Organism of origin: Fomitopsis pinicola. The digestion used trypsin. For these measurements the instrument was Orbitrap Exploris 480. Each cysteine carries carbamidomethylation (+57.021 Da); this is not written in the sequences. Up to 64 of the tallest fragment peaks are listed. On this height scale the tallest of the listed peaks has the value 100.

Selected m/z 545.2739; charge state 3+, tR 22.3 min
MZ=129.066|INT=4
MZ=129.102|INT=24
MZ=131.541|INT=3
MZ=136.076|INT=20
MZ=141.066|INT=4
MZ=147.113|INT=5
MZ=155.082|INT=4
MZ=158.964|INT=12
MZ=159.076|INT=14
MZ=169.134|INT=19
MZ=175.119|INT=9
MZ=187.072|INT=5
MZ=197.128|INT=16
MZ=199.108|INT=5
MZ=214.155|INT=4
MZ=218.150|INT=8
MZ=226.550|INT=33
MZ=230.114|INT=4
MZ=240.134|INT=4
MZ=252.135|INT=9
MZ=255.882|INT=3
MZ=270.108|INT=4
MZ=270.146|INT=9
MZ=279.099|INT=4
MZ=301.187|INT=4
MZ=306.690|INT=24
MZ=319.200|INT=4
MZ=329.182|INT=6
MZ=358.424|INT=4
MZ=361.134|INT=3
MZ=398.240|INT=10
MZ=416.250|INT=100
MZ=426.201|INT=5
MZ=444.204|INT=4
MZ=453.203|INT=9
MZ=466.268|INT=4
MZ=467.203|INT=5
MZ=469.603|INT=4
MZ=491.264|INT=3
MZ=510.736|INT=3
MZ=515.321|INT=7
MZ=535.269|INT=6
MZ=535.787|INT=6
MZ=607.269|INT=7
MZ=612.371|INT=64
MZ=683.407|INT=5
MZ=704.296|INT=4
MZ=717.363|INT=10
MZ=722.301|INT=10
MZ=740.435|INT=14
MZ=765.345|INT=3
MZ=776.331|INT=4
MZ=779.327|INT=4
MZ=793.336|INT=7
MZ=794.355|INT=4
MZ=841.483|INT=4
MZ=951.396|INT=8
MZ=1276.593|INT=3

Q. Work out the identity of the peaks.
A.
147.113: y1+
218.150: y2+
319.200: y3+
416.250: y4+
515.321: y5+
612.371: y6+
306.690: y6++
683.407: y7+
740.435: y8+
841.483: y9+
187.072: b2+
444.204: b4+
607.269: b5+
722.301: b6+
793.336: b7+
951.396: b9+
129.102: y1-H2O+
301.187: y3-H2O+
398.240: y4-H2O+
426.201: b4-H2O+
704.296: b6-H2O+
467.203: b9-H2O++
159.076: a2+
765.345: a7+
129.066: int. GA
169.134: int. PV-CO
197.128: int. PV
199.108: int. PT
230.114: int. ATG
252.135: int. PTA-H2O
270.146: int. PTA
279.099: int. YD
466.268: int. PVPTA
136.076: imm. Y

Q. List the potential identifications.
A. GEKEYDATGAPVPTAK (secure)